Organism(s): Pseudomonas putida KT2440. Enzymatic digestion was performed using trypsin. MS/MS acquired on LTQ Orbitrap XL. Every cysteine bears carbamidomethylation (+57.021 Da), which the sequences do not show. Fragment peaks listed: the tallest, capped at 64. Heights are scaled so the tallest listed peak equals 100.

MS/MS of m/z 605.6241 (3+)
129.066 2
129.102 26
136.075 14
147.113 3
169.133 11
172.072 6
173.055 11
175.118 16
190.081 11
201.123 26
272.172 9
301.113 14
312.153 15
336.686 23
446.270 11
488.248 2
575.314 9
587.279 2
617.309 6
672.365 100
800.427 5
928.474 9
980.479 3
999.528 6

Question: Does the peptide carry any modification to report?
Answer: No modifications to list.

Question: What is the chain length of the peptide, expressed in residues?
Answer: Number of residues: 18.

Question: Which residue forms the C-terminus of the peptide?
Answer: Arginine, symbol R.

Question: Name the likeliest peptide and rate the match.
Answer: DGQPVDGFAGAQPESAIR (confidence 99%)

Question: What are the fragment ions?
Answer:
672.365 y6
336.686 y6 2+
175.118 y1
312.153 int(PVD)
301.113 b3
446.270 y4
173.055 b2
928.474 y9
575.314 y5
999.528 y10
800.427 y7
587.279 int(PVDGFA)
129.066 int(AG)

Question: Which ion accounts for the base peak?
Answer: That peak, m/z 672.365, is y6: the last 6 residues (PESAIR), charge 1+.

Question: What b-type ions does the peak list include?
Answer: b2 and b3.

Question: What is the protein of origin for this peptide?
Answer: Thioredoxin (trx, Q88QI2), residues 89 to 106.

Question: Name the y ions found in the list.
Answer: y1, y4, y5, y6, y7, y9 and y10.